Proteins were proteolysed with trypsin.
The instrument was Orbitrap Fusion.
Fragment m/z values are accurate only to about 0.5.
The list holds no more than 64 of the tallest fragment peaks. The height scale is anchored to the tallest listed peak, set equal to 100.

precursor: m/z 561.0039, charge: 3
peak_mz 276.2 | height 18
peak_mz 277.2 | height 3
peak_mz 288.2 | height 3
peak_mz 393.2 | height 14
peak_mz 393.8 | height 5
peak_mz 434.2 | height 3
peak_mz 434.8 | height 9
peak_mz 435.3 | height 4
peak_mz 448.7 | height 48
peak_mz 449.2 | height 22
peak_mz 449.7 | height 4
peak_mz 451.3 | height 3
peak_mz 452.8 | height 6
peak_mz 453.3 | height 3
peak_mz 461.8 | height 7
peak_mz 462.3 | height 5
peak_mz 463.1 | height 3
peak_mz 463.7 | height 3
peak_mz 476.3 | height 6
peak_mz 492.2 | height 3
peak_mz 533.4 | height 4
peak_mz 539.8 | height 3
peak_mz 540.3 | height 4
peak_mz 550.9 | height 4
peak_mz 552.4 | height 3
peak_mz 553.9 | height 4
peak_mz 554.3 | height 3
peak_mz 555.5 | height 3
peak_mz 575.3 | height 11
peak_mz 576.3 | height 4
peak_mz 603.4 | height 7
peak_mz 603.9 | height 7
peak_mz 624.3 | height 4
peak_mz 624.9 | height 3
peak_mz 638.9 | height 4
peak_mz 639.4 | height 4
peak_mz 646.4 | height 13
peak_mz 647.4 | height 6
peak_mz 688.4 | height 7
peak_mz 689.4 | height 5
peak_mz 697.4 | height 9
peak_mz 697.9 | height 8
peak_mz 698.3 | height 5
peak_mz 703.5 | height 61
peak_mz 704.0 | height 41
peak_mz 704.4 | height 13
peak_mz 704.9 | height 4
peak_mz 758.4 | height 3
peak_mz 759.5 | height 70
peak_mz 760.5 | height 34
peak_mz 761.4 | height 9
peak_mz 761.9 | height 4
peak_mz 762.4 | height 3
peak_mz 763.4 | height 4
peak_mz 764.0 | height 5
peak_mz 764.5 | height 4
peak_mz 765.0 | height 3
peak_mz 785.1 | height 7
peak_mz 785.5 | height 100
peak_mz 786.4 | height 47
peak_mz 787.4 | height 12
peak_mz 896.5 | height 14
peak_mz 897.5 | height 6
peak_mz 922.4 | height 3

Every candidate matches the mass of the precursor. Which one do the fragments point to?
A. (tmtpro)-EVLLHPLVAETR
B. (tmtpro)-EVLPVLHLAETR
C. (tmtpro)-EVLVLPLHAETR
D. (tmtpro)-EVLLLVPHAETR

Answer: A

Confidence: near certain
Matched peaks: 276.2 y2, 393.2 y7^2, 434.2 b1, 448.7 b5^2, 461.8 y8^2, 476.3 y4, 533.4 b2, 553.9 b7^2, 575.3 y5, 576.3 y5 13C, 603.4 b8^2, 624.3 y11^2, 638.9 b9^2, 646.4 b3, 647.4 b3 13C, 688.4 y6, 703.5 b10^2, 759.5 b4, 760.5 b4 13C, 785.5 y7, 786.4 y7 13C, 896.5 b5, 897.5 b5 13C, 922.4 y8